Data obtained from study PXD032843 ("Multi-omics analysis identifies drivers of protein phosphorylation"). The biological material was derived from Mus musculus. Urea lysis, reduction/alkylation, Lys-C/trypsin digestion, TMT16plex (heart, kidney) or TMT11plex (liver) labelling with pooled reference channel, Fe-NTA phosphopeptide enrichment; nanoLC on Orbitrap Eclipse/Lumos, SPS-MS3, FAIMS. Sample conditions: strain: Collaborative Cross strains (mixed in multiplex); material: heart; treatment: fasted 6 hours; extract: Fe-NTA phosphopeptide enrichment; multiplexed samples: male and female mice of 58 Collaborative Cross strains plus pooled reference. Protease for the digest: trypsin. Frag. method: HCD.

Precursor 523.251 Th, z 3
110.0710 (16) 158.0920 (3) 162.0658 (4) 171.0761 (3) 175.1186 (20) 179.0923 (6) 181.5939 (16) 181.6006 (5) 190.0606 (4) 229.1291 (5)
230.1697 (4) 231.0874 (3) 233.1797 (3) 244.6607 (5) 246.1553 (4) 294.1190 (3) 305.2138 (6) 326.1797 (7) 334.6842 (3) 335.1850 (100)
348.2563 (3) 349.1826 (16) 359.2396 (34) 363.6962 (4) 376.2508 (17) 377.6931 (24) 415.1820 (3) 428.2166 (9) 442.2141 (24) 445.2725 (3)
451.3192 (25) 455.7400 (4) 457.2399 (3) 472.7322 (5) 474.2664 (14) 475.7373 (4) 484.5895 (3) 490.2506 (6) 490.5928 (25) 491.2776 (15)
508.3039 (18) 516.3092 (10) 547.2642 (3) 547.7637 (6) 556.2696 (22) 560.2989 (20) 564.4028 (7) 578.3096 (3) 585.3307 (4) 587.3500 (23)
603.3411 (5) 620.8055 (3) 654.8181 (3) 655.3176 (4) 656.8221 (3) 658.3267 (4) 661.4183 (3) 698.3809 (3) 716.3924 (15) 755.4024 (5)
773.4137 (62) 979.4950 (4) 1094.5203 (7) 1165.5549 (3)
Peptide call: [+304.2071]-ADS[+79.9663]HGELDLAR [99%]
PTMs: a TMTpro tag on the N-terminus and phosphorylation on S3
Elemental formula: C56[13C]7H104N17[15N]2O25P
Explained intensity: 58%
Bonds covered: 10 of 10
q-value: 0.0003
Measured neutral mass: 1566.731 Da
Order taken from the database: none
Labelled peaks: 110.0710 immonium H; 158.0920 y1-NH3; 175.1186 y1; 229.1291 y2-NH3; 246.1553 y2; 305.2138 whole tag; 348.2563 a1; 349.1826 b4-H3PO4²⁺; 359.2396 y3; 376.2508 b1; 377.6931 b5-H3PO4²⁺; 415.1820 internal GELD; 442.2141 b6-H3PO4²⁺; 455.7400 y8²⁺; 457.2399 y4-NH3; 474.2664 y4; 490.2506 y9-H3PO4²⁺; 490.5928 p-H3PO4³⁺; 491.2776 b2; 547.7637 y10-H3PO4²⁺; 556.2696 b8-H3PO4²⁺; 560.2989 b3-H3PO4; 587.3500 y5; 698.3809 y6-H2O; 716.3924 y6; 755.4024 y7-H2O; 773.4137 y7; 979.4950 y9-H3PO4; 1094.5203 y10-H3PO4